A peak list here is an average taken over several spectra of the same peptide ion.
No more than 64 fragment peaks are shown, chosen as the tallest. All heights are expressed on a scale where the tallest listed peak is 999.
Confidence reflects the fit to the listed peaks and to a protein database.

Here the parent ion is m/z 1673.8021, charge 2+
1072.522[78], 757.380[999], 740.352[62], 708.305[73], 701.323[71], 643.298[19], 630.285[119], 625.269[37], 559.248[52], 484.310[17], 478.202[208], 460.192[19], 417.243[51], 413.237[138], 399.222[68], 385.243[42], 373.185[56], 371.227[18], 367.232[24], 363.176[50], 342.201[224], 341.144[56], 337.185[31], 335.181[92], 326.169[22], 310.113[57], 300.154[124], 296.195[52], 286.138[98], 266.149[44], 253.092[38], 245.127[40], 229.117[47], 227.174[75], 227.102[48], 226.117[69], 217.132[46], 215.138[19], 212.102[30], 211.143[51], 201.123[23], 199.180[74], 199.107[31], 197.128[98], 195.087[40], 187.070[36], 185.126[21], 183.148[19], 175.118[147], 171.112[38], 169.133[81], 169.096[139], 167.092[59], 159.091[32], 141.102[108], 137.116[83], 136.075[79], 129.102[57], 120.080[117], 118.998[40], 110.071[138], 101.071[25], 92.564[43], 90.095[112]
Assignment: ILDAVPAGHDFTPLMTCYLTDSLDPNELER, probability 0.60
Peak annotations: {"y1": 175.118, "y3": 417.243, "y6": 757.380, "y9": 1072.522, "b2": 227.174, "b3": 342.201, "b4": 413.237, "y5-NH3": 643.298, "y6-NH3": 740.352, "a2": 199.180, "a4": 385.243, "int(PA-CO)": 141.102, "int(GH-CO)": 167.092, "int(PA)": 169.096, "int(VP-CO)": 169.133, "int(AV)": 171.112, "int(PL-CO)": 183.148, "int(DA)": 187.070, "int(GH)": 195.087, "int(VP)": 197.128, "int(TP)": 199.107, "int(SL)": 201.123, "int(PL)": 211.143, "int(PN)": 212.102, "int(LT)": 215.138, "int(LM-CO)": 217.132, "int(PAG)": 226.117, "int(LD)": 229.117, "int(LM)": 245.127, "int(HD)": 253.092, "int(DAV)": 286.138, "int(LDA)": 300.154, "int(GHD)": 310.113, "int(LDP)": 326.169, "int(PNE)": 341.144, "int(PAGH)": 363.176, "int(LDAV)": 399.222, "int(PAGHD)": 478.202, "int(PAGHDF)": 625.269, "immonium H": 110.071, "immonium F": 120.080, "immonium Y": 136.075}

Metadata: Species of origin: Escherichia coli. MS/MS fragmentation: HCD.